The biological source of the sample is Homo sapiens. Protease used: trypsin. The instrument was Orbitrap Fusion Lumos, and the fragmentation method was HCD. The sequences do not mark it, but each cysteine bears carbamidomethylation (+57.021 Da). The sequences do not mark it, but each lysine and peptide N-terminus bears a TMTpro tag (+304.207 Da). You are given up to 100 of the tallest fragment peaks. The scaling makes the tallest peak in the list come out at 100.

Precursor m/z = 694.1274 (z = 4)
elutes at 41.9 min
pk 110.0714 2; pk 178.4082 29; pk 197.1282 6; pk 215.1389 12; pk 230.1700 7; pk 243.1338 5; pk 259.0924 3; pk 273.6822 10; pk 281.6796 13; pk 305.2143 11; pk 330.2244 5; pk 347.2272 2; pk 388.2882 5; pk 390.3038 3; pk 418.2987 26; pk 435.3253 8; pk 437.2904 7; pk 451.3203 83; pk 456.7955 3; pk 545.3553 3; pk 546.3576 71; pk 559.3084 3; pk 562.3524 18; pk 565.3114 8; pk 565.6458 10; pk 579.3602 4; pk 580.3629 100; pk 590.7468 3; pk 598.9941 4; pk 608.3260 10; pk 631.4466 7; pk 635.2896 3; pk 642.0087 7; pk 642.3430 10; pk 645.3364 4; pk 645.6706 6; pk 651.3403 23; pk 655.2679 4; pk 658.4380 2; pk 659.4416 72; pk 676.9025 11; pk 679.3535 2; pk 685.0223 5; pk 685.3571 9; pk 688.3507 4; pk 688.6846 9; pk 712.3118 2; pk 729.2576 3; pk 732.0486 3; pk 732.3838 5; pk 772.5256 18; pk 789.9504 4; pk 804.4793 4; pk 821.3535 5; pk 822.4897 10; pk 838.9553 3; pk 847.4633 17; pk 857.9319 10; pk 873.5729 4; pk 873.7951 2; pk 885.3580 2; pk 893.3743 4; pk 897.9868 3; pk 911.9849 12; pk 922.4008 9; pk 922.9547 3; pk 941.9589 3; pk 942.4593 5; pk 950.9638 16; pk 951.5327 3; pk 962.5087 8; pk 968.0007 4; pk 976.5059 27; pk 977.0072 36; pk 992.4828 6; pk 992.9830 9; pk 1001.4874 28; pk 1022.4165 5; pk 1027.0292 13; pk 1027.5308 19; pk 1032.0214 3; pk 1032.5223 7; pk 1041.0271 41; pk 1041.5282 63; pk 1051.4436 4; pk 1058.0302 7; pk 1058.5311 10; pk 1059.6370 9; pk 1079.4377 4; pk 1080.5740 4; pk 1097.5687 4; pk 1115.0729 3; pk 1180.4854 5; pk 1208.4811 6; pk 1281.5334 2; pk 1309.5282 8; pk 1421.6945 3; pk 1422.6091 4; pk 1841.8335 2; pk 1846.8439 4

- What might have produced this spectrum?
  - LQLLTGEHRPEDEEELEK	99%

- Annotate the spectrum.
  Imm-H = 110.0714, int. LT-H2O = 197.1282, int. LT = 215.1389, int. EL = 243.1338, int. EE = 259.0924, y2-H2O++ = 281.6796, whole tag = 305.2143, y3++ = 347.2272, a1 = 390.3038, b1 = 418.2987, y1 = 451.3203, b2 = 546.3576, y2-H2O = 562.3524, b12+++ = 565.3114, b12+++ isotope = 565.6458, y2 = 580.3629, b13+++ = 608.3260, a3 = 631.4466, b14+++ = 651.3403, b3 = 659.4416, b9++ = 676.9025, int. PEDEEE = 729.2576, b16+++ = 732.0486, b16+++ isotope = 732.3838, b4 = 772.5256, b11++ = 789.9504, y4-H2O = 804.4793, y4 = 822.4897, b12-NH3++ = 838.9553, b12++ = 847.4633, y11++ = 857.9319, b5 = 873.5729, b13++ = 911.9849, y13-H2O++ = 941.9589, y13-NH3++ = 942.4593, y13++ = 950.9638, y5 = 951.5327, b14-NH3++ = 968.0007, b14++ = 976.5059, b14++ isotope = 977.0072, y14-H2O++ = 992.4828, y14-NH3++ = 992.9830, y14++ = 1001.4874, b15-H2O++ = 1032.0214, b15-NH3++ = 1032.5223, b15++ = 1041.0271, b15++ isotope = 1041.5282, y15++ = 1058.0302, y15++ isotope = 1058.5311, b7 = 1059.6370, y6 = 1080.5740, b16++ = 1097.5687, y9 = 1421.6945